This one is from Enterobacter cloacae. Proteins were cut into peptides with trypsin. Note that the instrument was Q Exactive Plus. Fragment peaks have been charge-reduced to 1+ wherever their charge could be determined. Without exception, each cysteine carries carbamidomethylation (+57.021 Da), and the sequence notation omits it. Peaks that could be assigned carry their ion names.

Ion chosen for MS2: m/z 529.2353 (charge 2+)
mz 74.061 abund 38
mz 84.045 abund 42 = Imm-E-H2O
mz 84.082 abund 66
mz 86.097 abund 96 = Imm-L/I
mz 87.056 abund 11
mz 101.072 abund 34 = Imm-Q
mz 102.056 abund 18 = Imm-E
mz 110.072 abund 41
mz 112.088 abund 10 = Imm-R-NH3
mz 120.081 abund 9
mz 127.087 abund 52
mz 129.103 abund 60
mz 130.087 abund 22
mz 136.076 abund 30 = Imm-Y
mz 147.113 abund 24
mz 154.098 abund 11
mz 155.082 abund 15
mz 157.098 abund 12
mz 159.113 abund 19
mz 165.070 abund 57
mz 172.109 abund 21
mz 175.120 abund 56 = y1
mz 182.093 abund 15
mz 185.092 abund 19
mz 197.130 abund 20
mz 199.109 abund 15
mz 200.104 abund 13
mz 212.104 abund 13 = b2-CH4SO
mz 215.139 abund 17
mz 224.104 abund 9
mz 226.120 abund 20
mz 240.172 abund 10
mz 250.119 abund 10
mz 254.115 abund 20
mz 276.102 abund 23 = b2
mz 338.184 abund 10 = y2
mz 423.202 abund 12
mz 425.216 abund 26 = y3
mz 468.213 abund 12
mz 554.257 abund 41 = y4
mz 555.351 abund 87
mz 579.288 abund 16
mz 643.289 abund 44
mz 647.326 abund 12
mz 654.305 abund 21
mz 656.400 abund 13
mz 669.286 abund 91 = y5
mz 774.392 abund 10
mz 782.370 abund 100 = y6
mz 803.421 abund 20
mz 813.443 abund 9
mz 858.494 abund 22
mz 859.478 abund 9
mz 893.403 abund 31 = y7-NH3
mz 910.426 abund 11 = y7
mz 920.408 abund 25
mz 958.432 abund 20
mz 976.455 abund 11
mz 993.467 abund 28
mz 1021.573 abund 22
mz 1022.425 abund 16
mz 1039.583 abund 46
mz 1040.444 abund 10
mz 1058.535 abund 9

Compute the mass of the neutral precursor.
That works out to 1056.456 Da: (m/z − 1.00728) × 2.

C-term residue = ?
Arginine, written R.

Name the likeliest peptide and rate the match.
M(+15.99)QLDESYR
Est. probability: 0.99

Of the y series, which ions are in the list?
y1, y2, y3, y4, y5, y6 and y7.

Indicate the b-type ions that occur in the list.
b2.

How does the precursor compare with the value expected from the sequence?
The m/z should be 529.2346 in theory, so the error is +1.4 ppm.